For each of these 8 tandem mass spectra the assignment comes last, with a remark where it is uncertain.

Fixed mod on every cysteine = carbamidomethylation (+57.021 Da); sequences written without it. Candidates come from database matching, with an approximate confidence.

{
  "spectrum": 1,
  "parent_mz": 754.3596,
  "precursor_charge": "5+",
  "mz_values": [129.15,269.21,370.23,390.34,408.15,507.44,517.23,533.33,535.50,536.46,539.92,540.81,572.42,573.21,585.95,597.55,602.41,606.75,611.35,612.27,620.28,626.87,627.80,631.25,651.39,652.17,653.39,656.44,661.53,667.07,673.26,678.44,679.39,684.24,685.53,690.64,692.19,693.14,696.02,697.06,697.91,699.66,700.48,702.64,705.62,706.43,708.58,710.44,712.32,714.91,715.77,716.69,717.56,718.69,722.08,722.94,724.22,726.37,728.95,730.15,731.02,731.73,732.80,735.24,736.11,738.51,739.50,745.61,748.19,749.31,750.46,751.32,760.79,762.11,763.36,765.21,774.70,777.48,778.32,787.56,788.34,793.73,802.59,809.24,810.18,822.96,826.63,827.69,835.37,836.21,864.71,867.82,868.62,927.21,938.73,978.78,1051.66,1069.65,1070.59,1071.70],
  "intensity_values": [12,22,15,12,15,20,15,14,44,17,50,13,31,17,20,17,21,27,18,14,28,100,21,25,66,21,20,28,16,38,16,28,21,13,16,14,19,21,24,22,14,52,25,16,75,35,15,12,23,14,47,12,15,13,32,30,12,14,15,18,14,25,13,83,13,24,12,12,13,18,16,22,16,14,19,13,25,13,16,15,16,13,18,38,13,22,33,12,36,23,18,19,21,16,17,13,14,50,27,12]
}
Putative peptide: AQGIRPRPPPAAPTHS[Phospho]PSQS[Phospho]PART[Phospho]PPASPLHTHI 25%; alternatively AQGIRPRPPPAAPTHS[Phospho]PS[Phospho]QS[Phospho]PARTPPASPLHTHI 15%; alternatively AQGIRPRPPPAAPTHS[Phospho]PSQSPART[Phospho]PPAS[Phospho]PLHTHI 10%; alternatively AQGIRPRPPPAAPT[Phospho]HS[Phospho]PSQS[Phospho]PARTPPASPLHTHI 5%; alternatively anything else 45%
Interpreted peaks (first sequence): y_2 at 269.21; y_3 or b_4 at 370.23; b_7²⁺ at 390.34; y_4 at 507.44; y_5 at 620.28; b_20-H3PO4³⁺ at 699.66; y_6 at 717.56; p-H3PO4⁵⁺ at 735.24; b_16-H3PO4²⁺ at 809.24; y_10 at 1069.65

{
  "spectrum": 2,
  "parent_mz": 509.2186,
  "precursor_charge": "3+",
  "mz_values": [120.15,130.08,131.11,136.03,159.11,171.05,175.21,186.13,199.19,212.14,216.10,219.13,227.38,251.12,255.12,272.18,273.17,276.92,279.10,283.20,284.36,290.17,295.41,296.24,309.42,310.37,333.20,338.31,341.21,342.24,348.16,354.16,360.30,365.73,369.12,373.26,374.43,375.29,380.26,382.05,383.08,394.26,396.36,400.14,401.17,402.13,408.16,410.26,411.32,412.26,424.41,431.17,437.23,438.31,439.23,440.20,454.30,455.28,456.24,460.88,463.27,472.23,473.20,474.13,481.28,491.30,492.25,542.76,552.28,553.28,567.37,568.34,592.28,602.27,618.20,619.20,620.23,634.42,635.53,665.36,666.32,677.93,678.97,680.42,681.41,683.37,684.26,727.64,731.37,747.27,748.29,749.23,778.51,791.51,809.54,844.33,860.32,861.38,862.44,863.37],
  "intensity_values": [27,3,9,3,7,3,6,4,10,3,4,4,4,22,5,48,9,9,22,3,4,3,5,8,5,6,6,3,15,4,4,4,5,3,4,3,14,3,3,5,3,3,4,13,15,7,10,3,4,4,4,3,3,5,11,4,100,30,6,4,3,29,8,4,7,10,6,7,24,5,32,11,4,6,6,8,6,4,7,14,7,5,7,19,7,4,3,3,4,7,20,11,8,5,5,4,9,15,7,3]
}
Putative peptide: Y[Phospho]PYEDLLS[Phospho]PIR 80%; alternatively YPY[Phospho]EDLLS[Phospho]PIR 15%
Interpreted peaks (first sequence): immonium Y at 136.03; y_1 at 175.21; a_1 at 216.10; y_4²⁺ at 276.92; b_2 at 341.21; y_4-H3PO4 at 454.30; y_4-H3PO4 iso1 at 455.28; y_4 at 552.28; y_4 iso1 at 553.28; y_5-H3PO4 at 567.37; y_5-H3PO4 iso1 at 568.34; y_5 at 665.36; y_5 iso1 at 666.32; b_5 at 748.29; b_5 iso1 at 749.23; y_6 at 778.51; b_6 at 861.38; b_6 iso1 at 862.44

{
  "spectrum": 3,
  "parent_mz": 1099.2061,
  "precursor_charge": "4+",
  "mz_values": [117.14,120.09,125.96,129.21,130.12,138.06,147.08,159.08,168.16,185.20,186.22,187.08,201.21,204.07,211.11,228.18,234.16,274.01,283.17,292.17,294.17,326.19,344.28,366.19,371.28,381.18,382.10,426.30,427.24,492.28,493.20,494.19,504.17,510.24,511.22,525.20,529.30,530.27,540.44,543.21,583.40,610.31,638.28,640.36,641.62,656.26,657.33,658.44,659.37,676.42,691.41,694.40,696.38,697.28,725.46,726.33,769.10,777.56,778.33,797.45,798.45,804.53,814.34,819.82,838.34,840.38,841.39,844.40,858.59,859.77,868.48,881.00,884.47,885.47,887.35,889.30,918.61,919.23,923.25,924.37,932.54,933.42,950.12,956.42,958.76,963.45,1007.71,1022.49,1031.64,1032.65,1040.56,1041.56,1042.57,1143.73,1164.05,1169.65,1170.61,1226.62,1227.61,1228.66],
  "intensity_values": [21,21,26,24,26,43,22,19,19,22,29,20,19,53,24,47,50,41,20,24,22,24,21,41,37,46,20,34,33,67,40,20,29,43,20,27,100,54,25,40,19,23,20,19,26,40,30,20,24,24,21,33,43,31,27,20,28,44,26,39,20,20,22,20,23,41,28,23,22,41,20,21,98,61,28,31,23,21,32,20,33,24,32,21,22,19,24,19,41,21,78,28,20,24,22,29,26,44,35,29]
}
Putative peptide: unknown

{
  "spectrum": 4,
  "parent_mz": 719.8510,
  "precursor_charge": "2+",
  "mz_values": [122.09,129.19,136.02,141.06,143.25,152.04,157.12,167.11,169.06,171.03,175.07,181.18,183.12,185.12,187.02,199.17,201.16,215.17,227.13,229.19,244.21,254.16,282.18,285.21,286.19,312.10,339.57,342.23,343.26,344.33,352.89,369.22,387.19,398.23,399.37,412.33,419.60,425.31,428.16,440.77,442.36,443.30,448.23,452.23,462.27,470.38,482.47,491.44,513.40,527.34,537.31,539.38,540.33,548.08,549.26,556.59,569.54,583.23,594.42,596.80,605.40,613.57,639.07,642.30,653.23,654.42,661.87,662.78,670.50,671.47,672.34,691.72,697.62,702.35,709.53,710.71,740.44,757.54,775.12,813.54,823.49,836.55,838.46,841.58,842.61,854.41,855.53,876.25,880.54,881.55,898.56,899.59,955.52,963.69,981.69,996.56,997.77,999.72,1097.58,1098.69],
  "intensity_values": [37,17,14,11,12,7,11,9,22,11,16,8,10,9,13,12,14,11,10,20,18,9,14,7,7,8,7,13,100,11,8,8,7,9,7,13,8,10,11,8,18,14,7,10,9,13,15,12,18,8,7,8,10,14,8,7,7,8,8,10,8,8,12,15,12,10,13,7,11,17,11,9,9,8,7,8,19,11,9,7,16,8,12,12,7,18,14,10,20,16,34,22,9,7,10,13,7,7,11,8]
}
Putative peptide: LDLTGTS[Phospho]GTAVPAR 90%
Calculated mass: 1437.6865 Da
Bond coverage: 10 of 13
From protein: Heat shock 70 kDa protein 12A (HSPA12A, O43301)
Species: Homo sapiens
Stretches of unproven order: L1-D2, G8-T9, P12-A13
Interpreted peaks: y_1 at 175.07; a_2 at 201.16; b_2 at 229.19; b_3 at 342.23; y_3 at 343.26; b_4-H2O or y_4-NH3 at 425.31; y_4 at 442.36; b_4 at 443.30; y_9²⁺ at 470.38; y_5 at 513.40; b_7-H3PO4 at 670.50; y_7 at 671.47; y_8-H3PO4 at 740.44; y_8 at 838.46; y_9-H3PO4 at 841.58; y_9-H3PO4 iso1 at 842.61; y_10-H3PO4 at 898.56; y_10 at 996.56; y_11-H3PO4 at 999.72; y_11 at 1097.58; y_11 iso1 at 1098.69

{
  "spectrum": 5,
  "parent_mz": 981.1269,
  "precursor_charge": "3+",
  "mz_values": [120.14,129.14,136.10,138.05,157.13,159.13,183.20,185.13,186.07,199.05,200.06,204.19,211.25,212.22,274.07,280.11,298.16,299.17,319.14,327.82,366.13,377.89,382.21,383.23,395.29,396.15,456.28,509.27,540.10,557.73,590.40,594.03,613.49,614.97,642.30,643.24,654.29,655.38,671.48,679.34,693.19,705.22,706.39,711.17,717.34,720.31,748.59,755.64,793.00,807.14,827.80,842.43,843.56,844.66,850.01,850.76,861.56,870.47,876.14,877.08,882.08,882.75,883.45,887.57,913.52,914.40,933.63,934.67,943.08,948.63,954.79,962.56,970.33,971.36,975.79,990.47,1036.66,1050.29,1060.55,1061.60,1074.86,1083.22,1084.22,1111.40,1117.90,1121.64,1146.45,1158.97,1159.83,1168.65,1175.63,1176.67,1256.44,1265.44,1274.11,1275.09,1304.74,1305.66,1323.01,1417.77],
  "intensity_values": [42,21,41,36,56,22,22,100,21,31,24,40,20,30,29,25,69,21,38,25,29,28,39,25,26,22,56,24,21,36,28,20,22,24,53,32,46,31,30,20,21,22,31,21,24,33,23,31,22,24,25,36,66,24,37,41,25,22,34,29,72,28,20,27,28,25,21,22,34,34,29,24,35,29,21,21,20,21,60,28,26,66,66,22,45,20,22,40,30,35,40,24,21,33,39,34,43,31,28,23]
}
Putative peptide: SPLPNTS[Phospho]PQGTNHLIEDFASLWHSGR 90%; alternatively SPLPNT[Phospho]SPQGTNHLIEDFASLWHSGR 10%
Calculated mass: 2940.3556 Da
Bond coverage: 16 of 25
From protein: Protein prune homolog 2 (PRUNE2, Q8WUY3)
Species: Homo sapiens
Stretches of unproven order: S1-P2, T6-S7, P8-Q9, G10-H13, S20-L21, S24-R26
Interpreted peaks (first sequence): immonium F at 120.14; a_2 or y_1-H2O at 157.13; immonium W at 159.13; b_2 at 185.13; b_3-H2O at 280.11; b_3 at 298.16; y_3 at 319.14; b_4 at 395.29; y_4 at 456.28; b_5 at 509.27; y_5 at 642.30; b_7-H3PO4 at 679.34; b_13²⁺ at 706.39; y_7 at 842.43; y_22³⁺ at 850.01; y_23³⁺ at 882.08; y_8 at 913.52; p-H3PO4³⁺ at 948.63; y_17²⁺ at 970.33; y_9 at 1060.55; y_9 iso1 at 1061.60; y_19²⁺ at 1083.22; y_10 at 1175.63; y_10 iso1 at 1176.67; y_22²⁺ at 1274.11; y_11 at 1304.74; y_11 iso1 at 1305.66; y_12 at 1417.77

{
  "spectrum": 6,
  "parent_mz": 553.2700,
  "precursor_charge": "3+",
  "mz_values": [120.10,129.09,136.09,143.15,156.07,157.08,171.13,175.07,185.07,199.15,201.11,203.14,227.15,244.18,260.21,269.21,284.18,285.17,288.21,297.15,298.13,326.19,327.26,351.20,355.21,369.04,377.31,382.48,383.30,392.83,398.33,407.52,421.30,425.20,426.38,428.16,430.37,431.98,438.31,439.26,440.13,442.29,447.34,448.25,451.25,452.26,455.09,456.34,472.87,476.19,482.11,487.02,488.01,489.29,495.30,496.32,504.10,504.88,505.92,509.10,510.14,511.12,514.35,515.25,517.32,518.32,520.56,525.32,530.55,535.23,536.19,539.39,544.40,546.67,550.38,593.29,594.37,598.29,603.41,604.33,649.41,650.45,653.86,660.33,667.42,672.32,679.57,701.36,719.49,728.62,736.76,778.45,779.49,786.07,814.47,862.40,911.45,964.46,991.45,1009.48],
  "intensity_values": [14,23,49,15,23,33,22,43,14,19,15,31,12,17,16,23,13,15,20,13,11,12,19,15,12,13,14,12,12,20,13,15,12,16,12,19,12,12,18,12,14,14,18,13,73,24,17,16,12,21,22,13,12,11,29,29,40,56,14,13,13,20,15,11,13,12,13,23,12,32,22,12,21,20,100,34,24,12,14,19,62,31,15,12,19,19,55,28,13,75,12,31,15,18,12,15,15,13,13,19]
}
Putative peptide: SDGLRS[Phospho]PSEVVYLR 95%
Calculated mass: 1656.7873 Da
Bond coverage: 8 of 13
From protein: Metal transporter CNNM1 (CNNM1, Q9NRU3)
Species: Homo sapiens
Stretches of unproven order: G3-S8
Interpreted peaks: immonium Y at 136.09; y_1-H2O at 157.08; y_1 at 175.07; b_2-H2O at 185.07; b_2 at 203.14; y_2 at 288.21; b_4-H2O at 355.21; y_3 at 451.25; y_3 iso1 at 452.26; y_4 at 550.38; b_6-H3PO4 at 598.29; b_11²⁺ at 604.33; y_5 at 649.41; y_5 iso1 at 650.45; y_12-H3PO4²⁺ at 679.57; y_12²⁺ at 728.62; y_6 at 778.45; y_6 iso1 at 779.49; y_13²⁺ at 786.07; b_8-H2O at 862.40; b_9-H3PO4 at 911.45; b_9 at 1009.48

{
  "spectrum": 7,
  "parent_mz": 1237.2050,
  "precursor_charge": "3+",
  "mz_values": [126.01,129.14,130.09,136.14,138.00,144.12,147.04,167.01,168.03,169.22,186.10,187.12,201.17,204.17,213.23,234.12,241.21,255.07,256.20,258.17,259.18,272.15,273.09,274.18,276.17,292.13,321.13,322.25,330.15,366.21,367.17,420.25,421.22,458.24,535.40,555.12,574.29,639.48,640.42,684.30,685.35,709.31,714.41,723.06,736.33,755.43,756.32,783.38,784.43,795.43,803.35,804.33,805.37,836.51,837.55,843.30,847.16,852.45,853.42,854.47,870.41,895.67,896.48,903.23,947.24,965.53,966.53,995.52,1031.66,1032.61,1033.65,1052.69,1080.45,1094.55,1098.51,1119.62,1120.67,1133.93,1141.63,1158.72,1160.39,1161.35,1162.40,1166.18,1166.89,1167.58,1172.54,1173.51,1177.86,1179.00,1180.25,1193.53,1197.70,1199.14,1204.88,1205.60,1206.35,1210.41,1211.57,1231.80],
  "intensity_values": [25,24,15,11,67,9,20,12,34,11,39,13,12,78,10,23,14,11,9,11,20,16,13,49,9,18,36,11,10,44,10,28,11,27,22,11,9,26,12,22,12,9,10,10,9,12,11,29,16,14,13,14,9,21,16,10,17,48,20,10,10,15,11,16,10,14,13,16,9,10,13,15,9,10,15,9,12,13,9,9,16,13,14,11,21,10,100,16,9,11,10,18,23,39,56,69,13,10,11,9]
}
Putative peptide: DRWPEVSPEDT[Phospho]QSLSLSEES[Phospho]PSKETSLDVSSK 30%; alternatively DRWPEVSPEDTQS[Phospho]LSLSEES[Phospho]PSKETSLDVSSK 20%; alternatively DRWPEVS[Phospho]PEDTQSLSLSEES[Phospho]PSKETSLDVSSK 10%; alternatively DRWPEVSPEDT[Phospho]QSLSLS[Phospho]EESPSKETSLDVSSK 10%; alternatively anything else 30%
Interpreted peaks (first sequence): y_1-H2O at 129.14; y_1 at 147.04; y_2 at 234.12; b_2-NH3 at 255.07; b_2 at 272.15; y_3 at 321.13; y_4 at 420.25; y_4 iso1 at 421.22; b_3 at 458.24; y_5 at 535.40; y_12²⁺ at 639.48; b_5 at 684.30; b_5 iso1 at 685.35; b_13-H3PO4²⁺ or a_6 at 755.43; b_6 at 783.38; b_6 iso1 at 784.43; b_13²⁺ at 804.33; y_8 at 836.51; b_7 at 870.41; y_9 at 965.53; y_18²⁺ or b_17-H2O²⁺ at 995.52; b_10-H2O at 1193.53; y_31³⁺ at 1199.14; p-H3PO4³⁺ at 1204.88; b_10 at 1211.57

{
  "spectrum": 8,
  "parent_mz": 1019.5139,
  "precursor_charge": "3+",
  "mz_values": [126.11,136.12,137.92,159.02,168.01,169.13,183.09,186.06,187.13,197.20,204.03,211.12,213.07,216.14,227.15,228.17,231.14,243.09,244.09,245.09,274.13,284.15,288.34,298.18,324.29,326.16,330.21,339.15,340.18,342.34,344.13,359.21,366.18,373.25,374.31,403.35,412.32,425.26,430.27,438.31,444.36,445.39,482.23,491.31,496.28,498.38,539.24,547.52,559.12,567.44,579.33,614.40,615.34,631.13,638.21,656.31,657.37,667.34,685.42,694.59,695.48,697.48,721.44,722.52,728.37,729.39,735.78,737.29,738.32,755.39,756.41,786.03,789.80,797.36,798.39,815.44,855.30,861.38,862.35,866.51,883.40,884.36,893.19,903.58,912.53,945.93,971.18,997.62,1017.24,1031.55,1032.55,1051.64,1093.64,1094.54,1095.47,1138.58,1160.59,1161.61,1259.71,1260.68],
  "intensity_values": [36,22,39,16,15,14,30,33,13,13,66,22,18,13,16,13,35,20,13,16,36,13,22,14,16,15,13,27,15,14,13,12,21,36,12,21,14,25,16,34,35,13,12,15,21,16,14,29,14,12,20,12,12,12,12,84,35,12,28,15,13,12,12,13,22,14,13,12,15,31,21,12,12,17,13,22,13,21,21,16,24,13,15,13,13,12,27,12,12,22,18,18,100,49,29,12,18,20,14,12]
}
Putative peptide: GGQTVDSGLPLLS[Phospho]VSDPFIPLQVPDAPEK 45%; alternatively GGQTVDSGLPLLSVS[Phospho]DPFIPLQVPDAPEK 45%
From protein: AP2-associated protein kinase 1 (AAK1, Q2M2I8)
Species: Homo sapiens
Interpreted peaks (first sequence): b_3 at 243.09; b_4-H2O at 326.16; b_4 at 344.13; y_3 at 373.25; y_3 iso1 at 374.31; b_5-H2O at 425.26; y_4 at 444.36; y_4 iso1 at 445.39; y_6 at 656.31; y_6 iso1 at 657.37; b_15-H3PO4²⁺ at 697.48; y_7 at 755.39; b_9-H2O at 797.36; b_9 at 815.44; y_8 at 883.40; y_8 iso1 at 884.36; b_10 at 912.53; y_10 at 1093.64; y_10 iso1 at 1094.54; b_12 at 1138.58

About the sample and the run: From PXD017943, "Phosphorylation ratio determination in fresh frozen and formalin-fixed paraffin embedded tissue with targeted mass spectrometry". The specimen is from Homo sapiens. The mass spectrometer used for acquisition was Orbitrap Fusion Lumos. Expect fragment mass errors of up to 0.5 m/z.